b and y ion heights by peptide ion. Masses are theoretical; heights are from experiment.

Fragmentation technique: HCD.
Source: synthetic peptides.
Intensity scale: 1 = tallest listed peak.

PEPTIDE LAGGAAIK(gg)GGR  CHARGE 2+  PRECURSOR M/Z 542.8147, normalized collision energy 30
BEGIN PEAKS
175.12 0.03 y1
185.13 0.34 b2
232.14 0.03 y2
242.15 0.07 b3
289.16 0.32 y3
299.17 0.07 b4
322.70 0.05 y5++
358.21 0.08 y6++
370.21 0.14 b5
393.73 0.11 y7++
422.24 0.11 y8++
441.25 0.15 b6
450.75 0.44 y9++
486.27 0.39 y10++
531.30 0.55 y4
554.33 0.04 b7
644.38 0.45 y5
715.42 0.52 y6
786.46 0.17 y7
796.47 0.06 b8
843.48 0.18 y8
900.50 1.00 y9
971.54 0.23 y10
END PEAKS

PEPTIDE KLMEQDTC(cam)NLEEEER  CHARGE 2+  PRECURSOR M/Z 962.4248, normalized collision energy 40
BEGIN PEAKS
175.12 1.00 y1
242.19 0.16 b2
304.16 0.70 y2
373.23 0.22 b3
433.20 0.36 y3
562.25 0.57 y4
691.29 0.33 y5
745.35 0.07 b6
804.37 0.28 y6
918.42 0.34 y7
1078.45 0.25 y8
1179.49 0.66 y9
1294.52 0.24 y10
1422.58 0.09 y11
END PEAKS

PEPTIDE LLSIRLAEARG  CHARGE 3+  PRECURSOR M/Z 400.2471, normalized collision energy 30
BEGIN PEAKS
227.18 0.03 b2
303.18 0.11 y3
386.72 0.02 y7++
432.22 0.01 y4
443.27 0.03 y8++
486.78 1.00 y9++
503.26 0.03 y5
543.32 0.47 y10++
616.34 0.03 y6
END PEAKS

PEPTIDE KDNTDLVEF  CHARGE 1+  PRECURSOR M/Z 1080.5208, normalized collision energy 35
BEGIN PEAKS
244.13 0.30 b2
295.13 0.02 y2
358.17 0.21 b3
459.22 0.22 b4
574.25 1.00 b5
687.33 0.58 b6
723.36 0.05 y6
786.40 0.45 b7
915.44 0.16 b8
END PEAKS

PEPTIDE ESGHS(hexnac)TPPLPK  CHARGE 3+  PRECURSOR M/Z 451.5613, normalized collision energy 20
BEGIN PEAKS
244.17 1.00 y2
276.18 0.09 y5++
411.16 0.17 b4
454.30 0.15 y4
551.36 0.66 y5
568.80 0.04 y9++
652.40 0.15 y6
END PEAKS